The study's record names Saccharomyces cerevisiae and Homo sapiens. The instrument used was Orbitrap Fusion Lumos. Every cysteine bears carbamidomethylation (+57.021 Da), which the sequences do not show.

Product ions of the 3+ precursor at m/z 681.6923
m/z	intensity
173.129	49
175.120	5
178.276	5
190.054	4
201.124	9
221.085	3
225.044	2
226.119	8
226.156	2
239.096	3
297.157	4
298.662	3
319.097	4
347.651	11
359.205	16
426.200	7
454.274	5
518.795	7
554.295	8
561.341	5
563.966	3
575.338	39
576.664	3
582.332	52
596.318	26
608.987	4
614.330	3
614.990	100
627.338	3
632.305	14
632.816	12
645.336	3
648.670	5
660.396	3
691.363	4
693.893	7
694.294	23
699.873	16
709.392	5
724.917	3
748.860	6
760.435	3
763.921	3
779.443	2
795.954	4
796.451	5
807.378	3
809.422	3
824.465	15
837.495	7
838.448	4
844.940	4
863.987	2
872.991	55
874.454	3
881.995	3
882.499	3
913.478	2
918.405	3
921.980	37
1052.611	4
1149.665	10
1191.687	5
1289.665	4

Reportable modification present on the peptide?
Yes, the peptide has phosphorylation on S16.

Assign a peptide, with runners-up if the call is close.
SIPGAAEKPKKEIPAS(ph)PSR
Conf.: confident
Could also be: none close

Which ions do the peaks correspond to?
173.129 a2; 175.120 y1; 201.124 b2; 226.119 PGA internal; 226.156 KP internal; 297.157 PGAA internal; 298.662 y6-H3PO4 2+; 347.651 y6 2+; 359.205 y3; 426.200 PGAAE internal; 554.295 PGAAEK internal; 596.318 y6-H3PO4; 614.990 y17 3+; 645.336 y11 2+; 660.396 y12-H3PO4 2+; 694.294 y6; 724.917 y13-H3PO4 2+; 760.435 y14-H3PO4 2+; 795.954 y15-H3PO4 2+; 796.451 y15-H3PO4 2+ iso1; 807.378 y7; 809.422 y14 2+; 824.465 y16-H3PO4 2+; 838.448 y8-H3PO4; 844.940 y15 2+; 872.991 y17-H3PO4 2+; 918.405 y8-H2O; 921.980 y17 2+; 1191.687 y11-H3PO4; 1289.665 y11